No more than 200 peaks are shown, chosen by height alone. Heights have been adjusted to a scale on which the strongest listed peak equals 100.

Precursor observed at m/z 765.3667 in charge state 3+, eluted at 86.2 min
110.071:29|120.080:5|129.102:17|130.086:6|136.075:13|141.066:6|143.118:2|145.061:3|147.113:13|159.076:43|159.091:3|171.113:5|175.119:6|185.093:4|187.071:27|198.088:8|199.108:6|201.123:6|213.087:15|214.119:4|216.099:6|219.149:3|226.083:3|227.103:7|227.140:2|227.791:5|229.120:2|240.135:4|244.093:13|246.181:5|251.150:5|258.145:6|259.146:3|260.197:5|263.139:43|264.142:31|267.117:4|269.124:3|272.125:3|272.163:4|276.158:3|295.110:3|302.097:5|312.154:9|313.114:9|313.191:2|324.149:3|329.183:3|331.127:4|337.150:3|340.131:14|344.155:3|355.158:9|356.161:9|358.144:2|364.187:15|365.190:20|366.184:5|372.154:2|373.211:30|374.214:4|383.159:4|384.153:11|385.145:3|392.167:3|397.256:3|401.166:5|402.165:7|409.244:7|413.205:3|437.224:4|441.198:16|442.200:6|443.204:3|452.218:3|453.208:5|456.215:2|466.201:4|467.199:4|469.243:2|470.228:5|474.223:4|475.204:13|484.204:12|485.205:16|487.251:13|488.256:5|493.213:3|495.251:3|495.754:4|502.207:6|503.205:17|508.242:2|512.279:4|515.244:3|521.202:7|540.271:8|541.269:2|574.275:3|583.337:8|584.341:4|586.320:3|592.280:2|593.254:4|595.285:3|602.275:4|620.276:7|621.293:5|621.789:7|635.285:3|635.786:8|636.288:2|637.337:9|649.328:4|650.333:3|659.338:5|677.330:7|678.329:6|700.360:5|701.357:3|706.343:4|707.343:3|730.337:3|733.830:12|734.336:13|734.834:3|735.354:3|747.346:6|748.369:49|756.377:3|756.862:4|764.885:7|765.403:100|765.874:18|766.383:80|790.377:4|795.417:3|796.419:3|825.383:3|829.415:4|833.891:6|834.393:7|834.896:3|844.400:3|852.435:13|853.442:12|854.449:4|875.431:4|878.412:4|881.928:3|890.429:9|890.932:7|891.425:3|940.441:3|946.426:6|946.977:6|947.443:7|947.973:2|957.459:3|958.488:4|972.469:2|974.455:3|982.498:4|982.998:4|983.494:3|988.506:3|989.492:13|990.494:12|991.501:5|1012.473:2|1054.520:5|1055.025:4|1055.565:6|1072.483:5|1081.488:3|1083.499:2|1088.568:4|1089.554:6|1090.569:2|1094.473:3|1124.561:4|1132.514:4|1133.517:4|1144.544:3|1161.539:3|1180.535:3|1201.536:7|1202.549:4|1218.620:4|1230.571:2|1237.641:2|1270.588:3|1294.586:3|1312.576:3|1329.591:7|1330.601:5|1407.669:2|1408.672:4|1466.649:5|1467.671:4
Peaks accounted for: 110.071 immonium H, 129.102 y1-H2O, 130.086 y1-NH3, 147.113 y1, 159.076 a2, 187.071 b2, 216.099 a3, 226.083 b3-H2O, 244.093 b3, 258.145 y2-H2O, 259.146 y2-H2O 13C, 272.163 int SAL, 276.158 y2, 313.114 b4-H2O, 329.183 int GSAL, 331.127 b4, 372.154 int QEN, 373.211 y3, 374.214 y3 13C, 384.153 b5-H2O, 402.165 b5, 469.243 y4-H2O, 470.228 y4-NH3, 487.251 y4, 488.256 y4 13C, 515.244 b6, 586.320 y5, 700.360 y6, 733.830 y12(2+), 734.336 y12(2+) 13C, 734.834 y12(2+) 13C2, 790.377 y13(2+), 825.383 y14-NH3(2+), 829.415 y7, 833.891 y14(2+), 834.393 y14(2+) 13C, 834.896 y14(2+) 13C2, 881.928 y15-NH3(2+), 890.429 y15(2+), 890.932 y15(2+) 13C, 940.441 y8-NH3, 946.977 y16(2+), 957.459 y8, 982.498 y17(2+), 982.998 y17(2+) 13C, 983.494 y17(2+) 13C2, 1054.520 y19(2+), 1055.025 y19(2+) 13C, 1072.483 y9, 1201.536 y10, 1202.549 y10 13C, 1312.576 y11-NH3, 1329.591 y11, 1330.601 y11 13C, 1466.649 y12
Top hit: DAGSALLSLHQEDQENVNPEK
P(correct): 0.99
Modified residues: none
Elemental formula: C95H152N28O38
Calculated monoisotopic mass: 2293.0822 Da
Error: -1.7 ppm
Share of listed intensity explained: 29%
Residues whose order the peaks leave open: D1-A2

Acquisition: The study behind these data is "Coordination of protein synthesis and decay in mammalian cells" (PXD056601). Sample from Mus musculus. Protease: trypsin. Precursors were fragmented using HCD; instrument: Orbitrap Exploris 480.